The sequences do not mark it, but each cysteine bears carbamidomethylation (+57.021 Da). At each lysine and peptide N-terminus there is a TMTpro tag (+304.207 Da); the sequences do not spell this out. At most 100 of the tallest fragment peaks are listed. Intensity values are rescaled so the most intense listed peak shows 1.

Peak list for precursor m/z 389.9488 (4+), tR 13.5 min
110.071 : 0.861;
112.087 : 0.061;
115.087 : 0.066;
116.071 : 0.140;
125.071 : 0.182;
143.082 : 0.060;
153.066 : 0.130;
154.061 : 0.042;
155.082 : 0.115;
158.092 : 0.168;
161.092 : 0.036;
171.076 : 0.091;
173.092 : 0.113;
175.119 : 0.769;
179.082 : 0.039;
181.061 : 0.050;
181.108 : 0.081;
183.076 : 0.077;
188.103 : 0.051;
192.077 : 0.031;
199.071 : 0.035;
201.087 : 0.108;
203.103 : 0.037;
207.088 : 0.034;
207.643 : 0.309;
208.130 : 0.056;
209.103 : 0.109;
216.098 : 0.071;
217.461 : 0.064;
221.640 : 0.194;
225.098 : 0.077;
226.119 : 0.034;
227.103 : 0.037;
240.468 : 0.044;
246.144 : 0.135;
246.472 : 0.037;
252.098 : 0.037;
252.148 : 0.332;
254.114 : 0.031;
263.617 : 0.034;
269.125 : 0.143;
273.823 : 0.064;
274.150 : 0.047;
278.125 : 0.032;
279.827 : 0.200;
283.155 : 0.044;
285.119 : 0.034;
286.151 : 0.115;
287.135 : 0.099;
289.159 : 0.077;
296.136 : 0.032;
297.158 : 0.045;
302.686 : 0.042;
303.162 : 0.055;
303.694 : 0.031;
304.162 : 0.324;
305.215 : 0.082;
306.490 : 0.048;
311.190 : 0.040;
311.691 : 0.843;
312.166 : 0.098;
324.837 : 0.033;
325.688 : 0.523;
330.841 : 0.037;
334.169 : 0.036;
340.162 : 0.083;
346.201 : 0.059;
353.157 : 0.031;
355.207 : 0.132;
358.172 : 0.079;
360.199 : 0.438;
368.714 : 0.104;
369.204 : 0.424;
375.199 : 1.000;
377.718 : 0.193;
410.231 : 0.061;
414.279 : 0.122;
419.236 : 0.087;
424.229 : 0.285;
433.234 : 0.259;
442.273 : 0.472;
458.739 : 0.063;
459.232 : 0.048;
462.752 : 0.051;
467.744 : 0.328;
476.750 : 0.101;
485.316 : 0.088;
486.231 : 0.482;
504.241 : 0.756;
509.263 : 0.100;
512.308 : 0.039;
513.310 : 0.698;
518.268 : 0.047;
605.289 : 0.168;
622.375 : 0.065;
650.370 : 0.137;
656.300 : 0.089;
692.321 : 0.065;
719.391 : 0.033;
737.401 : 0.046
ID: HAHSQSTEAER
Conf.: 99%
Also possible: none in contention
Modifications: only the fixed ones
Elemental formula: C57[13C]7H102N20[15N]2O23
Calculated monoisotopic mass: 1555.7664 Da
Precursor error: -0.2 ppm
Share of listed intensity explained: 67%
Bond coverage: 10 of 10
Protein: Laminin subunit beta-2 (Lamb2, Q61292)
Protein positions: 1336-1346
Organism: Mus musculus
Measured neutral mass: 1555.766 Da
Residues the ladder does not order: none
Peak annotations: imm H (110.071), imm R-NH3 (112.087), y1-NH3 (158.092), internal EA-CO (173.092), y1 (175.119), internal AH-CO (181.108), internal EA-H2O (183.076), y3++ (188.103), internal EA (201.087), internal HS-H2O (207.088), internal AH (209.103), internal SQ (216.098), b3+++ (217.461), b1++ (221.640), internal HS (225.098), b4+++ (246.472), internal AHS-H2O (278.125), y2-H2O (286.151), y2-NH3 (287.135), b5+++ (289.159), internal AHS (296.136), y2 (304.162), intact tag (305.215), b3++ (325.688), internal HSQ (353.157), y3-NH3 (358.172), b4-H2O++ (360.199), b4++ (369.204), y3 (375.199), a1 (414.279), b5-H2O++ (424.229), b5++ (433.234), b1 (442.273), b6-H2O++ (467.744), b6++ (476.750), a2 (485.316), y4-H2O (486.231), y4 (504.241), b2 (513.310), b7-H2O++ (518.268), y5 (605.289), a3 (622.375), b3 (650.370), y6 (692.321), b4-H2O (719.391), b4 (737.401)

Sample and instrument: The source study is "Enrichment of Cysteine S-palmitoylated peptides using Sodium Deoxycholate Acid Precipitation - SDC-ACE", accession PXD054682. Organisms in this study: Acyrthosiphon pisum and Mus musculus. Digest: trypsin. The peptide ions were fragmented by HCD.